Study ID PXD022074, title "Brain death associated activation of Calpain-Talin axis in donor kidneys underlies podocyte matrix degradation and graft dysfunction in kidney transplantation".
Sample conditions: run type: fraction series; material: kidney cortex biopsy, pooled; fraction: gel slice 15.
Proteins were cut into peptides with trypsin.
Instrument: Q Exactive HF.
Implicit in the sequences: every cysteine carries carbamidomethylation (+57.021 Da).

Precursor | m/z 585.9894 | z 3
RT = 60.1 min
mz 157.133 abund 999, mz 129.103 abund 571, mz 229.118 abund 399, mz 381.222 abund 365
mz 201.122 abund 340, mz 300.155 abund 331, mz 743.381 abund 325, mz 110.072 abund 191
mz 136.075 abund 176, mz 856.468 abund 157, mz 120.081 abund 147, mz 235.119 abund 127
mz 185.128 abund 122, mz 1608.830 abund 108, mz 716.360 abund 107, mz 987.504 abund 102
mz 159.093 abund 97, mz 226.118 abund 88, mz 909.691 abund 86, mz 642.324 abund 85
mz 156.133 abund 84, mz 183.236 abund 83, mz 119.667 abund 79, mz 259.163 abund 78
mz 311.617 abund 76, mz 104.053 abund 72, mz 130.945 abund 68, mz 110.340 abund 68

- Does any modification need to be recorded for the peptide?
  Modifications to report: none.

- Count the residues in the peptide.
  Residue count: 15.

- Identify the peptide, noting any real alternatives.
  ALDLLDKMLTFNPHK
Confidence in the match: 99%

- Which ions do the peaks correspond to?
  a_2 at 157.133 | y_1-H2O at 129.103 | internal LD at 229.118 | y_3 at 381.222 | internal LD-CO at 201.122 | b_3 at 300.155 | y_6 at 743.381 | imm. H at 110.072 | y_7 at 856.468 | imm. F at 120.081 | internal PH at 235.119 | b_2 at 185.128 | y_8 at 987.504 | imm. M at 104.053

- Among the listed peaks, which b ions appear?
  b2 and b3.

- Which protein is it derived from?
  Mitogen-activated protein kinase 1 (MAPK1, P28482), residues 286 to 300.

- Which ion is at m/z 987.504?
  What appears at m/z 987.504 is y_8, namely the last 8 residues (MLTFNPHK), charge 1+.